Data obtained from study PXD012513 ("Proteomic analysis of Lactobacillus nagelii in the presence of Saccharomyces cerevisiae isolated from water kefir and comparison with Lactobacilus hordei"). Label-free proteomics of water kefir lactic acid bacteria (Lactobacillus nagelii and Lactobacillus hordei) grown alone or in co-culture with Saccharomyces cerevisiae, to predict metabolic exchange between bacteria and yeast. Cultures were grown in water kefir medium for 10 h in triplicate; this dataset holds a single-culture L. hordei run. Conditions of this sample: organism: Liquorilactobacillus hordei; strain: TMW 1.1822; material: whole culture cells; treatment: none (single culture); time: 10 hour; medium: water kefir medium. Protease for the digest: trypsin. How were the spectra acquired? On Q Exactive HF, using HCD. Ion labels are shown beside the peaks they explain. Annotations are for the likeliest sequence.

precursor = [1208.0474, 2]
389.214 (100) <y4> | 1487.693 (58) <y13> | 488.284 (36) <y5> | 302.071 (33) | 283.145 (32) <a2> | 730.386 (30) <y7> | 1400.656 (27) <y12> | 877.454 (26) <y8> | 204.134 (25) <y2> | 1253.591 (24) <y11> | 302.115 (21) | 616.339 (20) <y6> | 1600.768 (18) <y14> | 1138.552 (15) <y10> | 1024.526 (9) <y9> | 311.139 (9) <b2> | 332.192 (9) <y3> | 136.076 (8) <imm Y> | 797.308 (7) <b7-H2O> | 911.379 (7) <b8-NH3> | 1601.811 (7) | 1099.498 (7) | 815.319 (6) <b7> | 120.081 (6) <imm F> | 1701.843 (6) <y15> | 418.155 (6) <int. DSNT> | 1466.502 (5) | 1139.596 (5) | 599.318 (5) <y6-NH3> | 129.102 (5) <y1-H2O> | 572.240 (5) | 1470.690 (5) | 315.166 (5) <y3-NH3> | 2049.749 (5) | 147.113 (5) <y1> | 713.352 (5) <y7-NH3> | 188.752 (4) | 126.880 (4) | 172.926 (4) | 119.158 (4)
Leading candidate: FYSDSNTLSFDNFFNQVGQGK
Match confidence: 0.99
Mods: none; Molecular formula: C109H151N27O36; Calculated mass: 2414.0815 Da; Precursor error: -0.5 ppm; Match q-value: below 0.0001; Species: Liquorilactobacillus hordei